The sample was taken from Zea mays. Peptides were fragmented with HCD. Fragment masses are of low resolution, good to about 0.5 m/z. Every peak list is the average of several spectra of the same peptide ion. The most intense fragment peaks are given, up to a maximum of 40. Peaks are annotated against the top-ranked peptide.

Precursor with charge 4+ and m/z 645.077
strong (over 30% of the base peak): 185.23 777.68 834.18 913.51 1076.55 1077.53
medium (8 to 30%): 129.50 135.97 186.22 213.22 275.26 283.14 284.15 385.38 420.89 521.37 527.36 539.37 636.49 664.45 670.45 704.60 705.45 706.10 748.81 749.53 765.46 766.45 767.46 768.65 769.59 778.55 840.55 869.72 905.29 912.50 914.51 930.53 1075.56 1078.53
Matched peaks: y2 275.26, y4 527.36, y5 664.45, y7 930.53, y8++ 539.37, y13++ 748.81, y14++ 777.68, y15++ 834.18, y16++ 869.72, y17++ 905.29, b7 670.45, b9 840.55, y7-H2O 912.50, y7-NH3 913.51, b23+++ or y14-H2O++ 768.65, y7-NH3 isotope 914.51
Interpretation: IEEGVAAVAALGSGGFAFHEHHDKK
Confidence: 0.99
Could also be: nothing close
Modified residues: none; Matched intensity: 42%; Bonds covered: 11 of 24